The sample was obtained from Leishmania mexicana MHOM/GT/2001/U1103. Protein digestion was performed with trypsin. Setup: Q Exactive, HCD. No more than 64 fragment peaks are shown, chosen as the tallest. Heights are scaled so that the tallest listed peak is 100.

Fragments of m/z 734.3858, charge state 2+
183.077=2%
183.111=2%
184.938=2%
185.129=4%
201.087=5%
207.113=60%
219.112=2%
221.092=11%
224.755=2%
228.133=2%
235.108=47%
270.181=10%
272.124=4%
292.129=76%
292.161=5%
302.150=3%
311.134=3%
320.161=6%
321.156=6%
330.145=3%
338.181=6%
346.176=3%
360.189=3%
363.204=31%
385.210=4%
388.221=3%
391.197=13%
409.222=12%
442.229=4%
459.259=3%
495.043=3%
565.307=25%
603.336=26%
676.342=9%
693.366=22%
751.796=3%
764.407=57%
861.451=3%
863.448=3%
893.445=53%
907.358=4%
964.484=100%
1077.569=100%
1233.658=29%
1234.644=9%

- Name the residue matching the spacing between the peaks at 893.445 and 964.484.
  The two peaks differ by 71.039; this matches alanine (A), residue mass 71.037.

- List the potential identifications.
  AYGVLAEAQGVAYR
Probability correct: 0.99

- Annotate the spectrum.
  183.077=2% int. AE-H2O
183.111=2% ?
184.938=2% ?
185.129=4% int. LA
201.087=5% int. AE
207.113=60% a2
219.112=2% ?
221.092=11% int. YG
224.755=2% ?
228.133=2% int. GVA
235.108=47% b2
270.181=10% int. GVL
272.124=4% int. AEA
292.129=76% b3
292.161=5% ?
302.150=3% ?
311.134=3% ?
320.161=6% int. YGV
321.156=6% y2-NH3
330.145=3% ?
338.181=6% y2
346.176=3% ?
360.189=3% ?
363.204=31% a4
385.210=4% int. LAEA
388.221=3% ?
391.197=13% b4
409.222=12% y3
442.229=4% ?
459.259=3% ?
495.043=3% ?
565.307=25% y5
603.336=26% ?
676.342=9% y6-NH3
693.366=22% y6
751.796=3% ?
764.407=57% y7
861.451=3% ?
863.448=3% ?
893.445=53% y8
907.358=4% ?
964.484=100% y9
1077.569=100% y10
1233.658=29% y12
1234.644=9% ?

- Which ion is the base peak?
  At m/z 1077.569 the ion is y10, which denotes the last 10 residues (LAEAQGVAYR), charge 1+.

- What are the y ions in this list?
  y2, y3, y5, y6, y7, y8, y9, y10 and y12.

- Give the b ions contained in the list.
  b2, b3 and b4.

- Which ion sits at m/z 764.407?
  Ion y7 is the peak at m/z 764.407: the last 7 residues (AQGVAYR), charge 1+.